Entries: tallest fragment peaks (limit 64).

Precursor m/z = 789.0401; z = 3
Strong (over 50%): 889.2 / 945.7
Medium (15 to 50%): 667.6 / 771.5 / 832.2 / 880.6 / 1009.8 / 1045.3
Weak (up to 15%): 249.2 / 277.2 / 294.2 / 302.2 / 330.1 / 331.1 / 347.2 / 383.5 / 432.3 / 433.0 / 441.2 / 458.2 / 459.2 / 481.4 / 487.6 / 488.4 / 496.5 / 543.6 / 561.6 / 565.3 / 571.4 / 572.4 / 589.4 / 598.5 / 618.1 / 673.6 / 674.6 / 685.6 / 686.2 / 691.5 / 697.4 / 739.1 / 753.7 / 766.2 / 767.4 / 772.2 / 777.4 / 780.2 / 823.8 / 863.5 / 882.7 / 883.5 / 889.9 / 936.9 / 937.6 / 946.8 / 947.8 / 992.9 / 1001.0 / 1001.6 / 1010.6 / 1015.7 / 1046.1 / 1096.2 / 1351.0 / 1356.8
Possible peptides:
1. EFAQLNGEEINEQPSNFKDR (confidence 0.99)
Formula: C101H153N29O37
Explained intensity: 68%
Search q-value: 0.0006
Protein match: Chaperone protein DnaJ (dnaJ, A6QHC2)
Organism: Staphylococcus aureus
Precursor neutral mass: 2364.098 Da
Annotated peaks:
b3-18: 330.1
y7(2+): 432.3
b4-18: 458.2
y4: 565.3
b5-18: 571.4
b5-18 13C: 572.4
b5: 589.4
y10(2+): 618.1
y17(3+): 673.6
b6-17: 686.2
y18(3+): 697.4
y12(2+): 739.1
y6: 766.2
y14(2+): 832.2
y7: 863.5
y15(2+): 889.2
y16-17(2+) or y16-18(2+): 936.9
y16(2+): 945.7
y17(2+): 1009.8
y18(2+): 1045.3

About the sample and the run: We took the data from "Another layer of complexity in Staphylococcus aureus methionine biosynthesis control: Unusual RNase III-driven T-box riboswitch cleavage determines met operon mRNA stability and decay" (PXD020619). The sample analysed here came from Staphylococcus aureus subsp. aureus str. Newman. Protein digestion was performed with trypsin. Fragment masses are of low resolution, good to about 0.5 m/z.